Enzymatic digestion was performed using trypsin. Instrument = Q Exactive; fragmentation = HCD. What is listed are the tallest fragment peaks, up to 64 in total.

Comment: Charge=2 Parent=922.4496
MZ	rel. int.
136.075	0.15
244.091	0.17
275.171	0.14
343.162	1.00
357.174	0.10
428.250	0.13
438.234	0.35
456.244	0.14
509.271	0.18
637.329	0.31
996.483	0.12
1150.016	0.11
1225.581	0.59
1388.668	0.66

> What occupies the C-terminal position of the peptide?
Lysine (K).

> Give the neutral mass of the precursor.
M = (m/z − 1.00728) × 2 = 1842.885 Da.

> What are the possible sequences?
VDQLYTQDMIQAYAGK (prob. 99%)

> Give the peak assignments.
343.162: b(3), 1225.581: y(11), 438.234: y(4), 637.329: y(6), 509.271: y(5), 244.091: DQ internal, 136.075: Y immonium, 275.171: y(3), 456.244: b(4), 428.250: a(4), 996.483: y(9), 357.174: DQL internal

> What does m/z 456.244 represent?
Ion: b(4). m/z: 456.244. Corresponds to the first 4 residues (VDQL), charge 1+.